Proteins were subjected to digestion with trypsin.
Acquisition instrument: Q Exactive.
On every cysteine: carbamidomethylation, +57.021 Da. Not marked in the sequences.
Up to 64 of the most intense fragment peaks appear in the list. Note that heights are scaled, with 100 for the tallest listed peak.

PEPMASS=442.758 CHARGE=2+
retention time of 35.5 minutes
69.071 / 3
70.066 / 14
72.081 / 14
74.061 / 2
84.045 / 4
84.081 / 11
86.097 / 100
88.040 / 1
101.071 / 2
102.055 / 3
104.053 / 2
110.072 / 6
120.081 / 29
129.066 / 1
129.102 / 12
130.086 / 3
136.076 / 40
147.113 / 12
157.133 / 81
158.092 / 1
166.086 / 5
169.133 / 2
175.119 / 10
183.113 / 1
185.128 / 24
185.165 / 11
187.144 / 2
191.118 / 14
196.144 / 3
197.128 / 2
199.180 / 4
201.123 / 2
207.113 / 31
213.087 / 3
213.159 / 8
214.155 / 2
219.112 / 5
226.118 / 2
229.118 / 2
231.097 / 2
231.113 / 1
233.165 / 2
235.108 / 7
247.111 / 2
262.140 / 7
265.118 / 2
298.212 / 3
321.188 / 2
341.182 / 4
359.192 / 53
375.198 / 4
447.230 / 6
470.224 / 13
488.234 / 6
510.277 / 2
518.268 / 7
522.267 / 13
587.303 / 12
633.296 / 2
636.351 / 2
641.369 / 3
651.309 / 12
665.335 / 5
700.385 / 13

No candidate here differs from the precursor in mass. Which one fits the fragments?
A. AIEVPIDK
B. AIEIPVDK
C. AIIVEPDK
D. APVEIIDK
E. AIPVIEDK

C: AIIVEPDK. b and y ions matched to peaks: 4 for A, 4 for B, 8 for C, 2 for D and 4 for E.

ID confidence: confident
Fragment assignments:
* 70.066 = Imm-P
* 72.081 = Imm-V
* 84.045 = Imm-E-H2O
* 84.081 = Imm-K-NH3
* 86.097 = Imm-L/I
* 88.040 = Imm-D
* 102.055 = Imm-E
* 129.102 = y1-H2O
* 130.086 = y1-NH3
* 147.113 = y1
* 157.133 = a2
* 185.128 = b2
* 185.165 = int(IV-CO)
* 201.123 = int(VE-CO)
* 213.087 = int(PD)
* 213.159 = int(IV)
* 229.118 = int(VE)
* 262.140 = y2
* 298.212 = b3
* 341.182 = y3-H2O
* 359.192 = y3
* 470.224 = y4-H2O
* 488.234 = y4
* 587.303 = y5
* 700.385 = y6